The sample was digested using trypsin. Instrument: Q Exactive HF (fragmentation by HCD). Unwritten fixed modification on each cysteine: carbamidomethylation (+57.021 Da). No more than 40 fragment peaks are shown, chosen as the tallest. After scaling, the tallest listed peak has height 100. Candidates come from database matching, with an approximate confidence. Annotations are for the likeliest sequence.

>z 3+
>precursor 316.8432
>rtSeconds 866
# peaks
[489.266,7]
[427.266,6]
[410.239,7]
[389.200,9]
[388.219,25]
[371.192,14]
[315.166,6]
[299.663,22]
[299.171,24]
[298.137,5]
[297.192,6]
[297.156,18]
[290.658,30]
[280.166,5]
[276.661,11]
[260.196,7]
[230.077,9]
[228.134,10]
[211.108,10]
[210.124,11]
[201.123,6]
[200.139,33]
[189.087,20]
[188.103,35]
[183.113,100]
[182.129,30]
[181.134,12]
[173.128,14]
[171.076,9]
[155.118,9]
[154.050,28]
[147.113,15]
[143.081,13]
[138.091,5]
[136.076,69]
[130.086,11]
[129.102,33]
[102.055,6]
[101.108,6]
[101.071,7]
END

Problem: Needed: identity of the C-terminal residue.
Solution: K = lysine.

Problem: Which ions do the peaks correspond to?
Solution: 147.113 [y1] | 260.196 [y2] | 489.266 [y4] | 200.139 [b2] | 297.192 [b3] | 129.102 [y1-H2O] | 130.086 [y1-NH3] | 182.129 [b2-H2O] | 183.113 [b2-NH3] | 280.166 [b3-NH3] | 101.108 [a1] | 228.134 [internal-NL] | 230.077 [internal-DN] | 136.076 [immonium Y]

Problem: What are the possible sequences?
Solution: KAPYDNLK
Confidence: 98%
Could also be: none close

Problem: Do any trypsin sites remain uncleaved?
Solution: n = 1; after K1.